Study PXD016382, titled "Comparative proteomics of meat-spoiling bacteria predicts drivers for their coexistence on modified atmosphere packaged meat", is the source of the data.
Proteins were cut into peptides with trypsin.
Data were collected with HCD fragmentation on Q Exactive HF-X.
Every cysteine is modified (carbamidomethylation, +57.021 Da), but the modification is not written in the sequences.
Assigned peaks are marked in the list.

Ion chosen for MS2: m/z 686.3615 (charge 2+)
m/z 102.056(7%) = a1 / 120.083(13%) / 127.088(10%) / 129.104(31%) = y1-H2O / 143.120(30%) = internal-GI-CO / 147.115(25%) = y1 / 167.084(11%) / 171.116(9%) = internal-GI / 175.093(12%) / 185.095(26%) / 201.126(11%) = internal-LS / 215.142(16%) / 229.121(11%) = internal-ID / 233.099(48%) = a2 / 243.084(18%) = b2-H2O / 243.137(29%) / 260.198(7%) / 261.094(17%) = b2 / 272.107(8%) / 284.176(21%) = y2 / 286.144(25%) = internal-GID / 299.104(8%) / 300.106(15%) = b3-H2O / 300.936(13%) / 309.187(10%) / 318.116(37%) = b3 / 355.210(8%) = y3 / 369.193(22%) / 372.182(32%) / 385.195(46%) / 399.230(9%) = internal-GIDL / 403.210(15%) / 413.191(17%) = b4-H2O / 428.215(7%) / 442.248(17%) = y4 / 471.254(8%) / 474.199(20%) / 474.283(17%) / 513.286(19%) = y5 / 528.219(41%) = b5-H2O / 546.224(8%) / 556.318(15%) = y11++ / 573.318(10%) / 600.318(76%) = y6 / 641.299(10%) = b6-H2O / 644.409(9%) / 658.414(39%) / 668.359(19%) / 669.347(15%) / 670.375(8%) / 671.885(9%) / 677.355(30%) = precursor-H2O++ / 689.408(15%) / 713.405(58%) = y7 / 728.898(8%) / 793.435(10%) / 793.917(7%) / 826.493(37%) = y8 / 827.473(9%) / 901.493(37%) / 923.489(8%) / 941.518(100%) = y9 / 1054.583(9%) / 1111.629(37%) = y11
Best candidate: EMGIDLLSASAHK
Estimated confidence: 0.99
Mods: none; Formula: C58H98N16O20S; Calculated monoisotopic mass: 1370.6864 Da; Precursor mass error: +16.1 ppm; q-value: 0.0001; Neutral mass: 1370.708 Da; Order not shown by the fragments: E1-M2